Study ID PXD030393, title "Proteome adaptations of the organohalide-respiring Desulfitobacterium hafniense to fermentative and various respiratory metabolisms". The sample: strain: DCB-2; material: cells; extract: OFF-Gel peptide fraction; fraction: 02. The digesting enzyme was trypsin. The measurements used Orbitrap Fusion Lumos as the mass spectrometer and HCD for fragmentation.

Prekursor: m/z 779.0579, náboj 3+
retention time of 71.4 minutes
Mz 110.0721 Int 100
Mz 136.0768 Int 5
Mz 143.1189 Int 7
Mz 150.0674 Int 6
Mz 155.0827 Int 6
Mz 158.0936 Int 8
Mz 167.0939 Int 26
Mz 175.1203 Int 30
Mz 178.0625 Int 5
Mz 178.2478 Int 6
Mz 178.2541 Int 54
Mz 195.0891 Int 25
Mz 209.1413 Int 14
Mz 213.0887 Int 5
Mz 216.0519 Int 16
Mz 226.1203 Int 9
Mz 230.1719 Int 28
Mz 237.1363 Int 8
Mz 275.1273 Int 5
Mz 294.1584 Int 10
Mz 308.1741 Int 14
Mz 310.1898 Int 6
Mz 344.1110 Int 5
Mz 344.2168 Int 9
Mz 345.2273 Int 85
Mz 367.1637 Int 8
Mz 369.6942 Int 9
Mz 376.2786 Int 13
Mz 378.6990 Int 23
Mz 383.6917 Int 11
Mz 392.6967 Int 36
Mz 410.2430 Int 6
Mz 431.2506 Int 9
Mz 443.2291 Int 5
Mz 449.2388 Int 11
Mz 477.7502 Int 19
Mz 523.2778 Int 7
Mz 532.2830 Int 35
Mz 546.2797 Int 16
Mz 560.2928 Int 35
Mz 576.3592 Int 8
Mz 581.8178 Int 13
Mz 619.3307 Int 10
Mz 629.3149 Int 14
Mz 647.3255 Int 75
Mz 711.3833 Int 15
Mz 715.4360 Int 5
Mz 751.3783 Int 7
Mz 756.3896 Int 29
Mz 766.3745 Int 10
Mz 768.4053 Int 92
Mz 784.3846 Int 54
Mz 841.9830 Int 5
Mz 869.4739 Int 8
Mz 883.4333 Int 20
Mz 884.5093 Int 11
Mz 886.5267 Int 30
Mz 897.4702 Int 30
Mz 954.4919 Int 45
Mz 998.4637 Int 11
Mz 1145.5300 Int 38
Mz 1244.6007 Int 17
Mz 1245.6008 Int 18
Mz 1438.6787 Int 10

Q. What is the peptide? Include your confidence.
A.
* (tmt)-NSESHLGHVFDDGPGPDGLR (0.90)

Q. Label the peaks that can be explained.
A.
110.0721: imm. H
768.4053: y8
345.2273: y3
647.3255: b4
784.3846: b5
954.4919: b7
1145.5300: y11
392.6967: b5²⁺
560.2928: b3
897.4702: b6
175.1203: y1
756.3896: a5
230.1719: tag ion
167.0939: internal GH-CO
195.0891: internal GH
883.4333: y9
477.7502: b7²⁺
1245.6008: y12 iso1
1244.6007: y12
546.2797: b8²⁺
711.3833: y7
308.1741: internal HLG
629.3149: b4-H2O
209.1413: internal HV-CO
383.6917: b5-H2O²⁺
998.4637: y10
449.2388: b6²⁺
619.3307: a4
766.3745: b5-H2O
1438.6787: y14
294.1584: internal GHV
344.2168: b1
431.2506: b2
869.4739: a6
367.1637: internal PGPD
237.1363: internal HV
158.0936: y1-NH3
751.3783: y8-NH3
155.0827: internal GP
443.2291: y4-NH3
213.0887: internal PD

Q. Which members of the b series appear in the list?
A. b1, b2, b3, b4, b5, b6, b7 and b8.

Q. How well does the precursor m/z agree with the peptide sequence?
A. The expected m/z is 779.0470, making the error +14.0 ppm.

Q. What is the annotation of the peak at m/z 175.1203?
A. The ion observed at m/z 175.1203 is y1. It represents the last residue (R), charge 1+.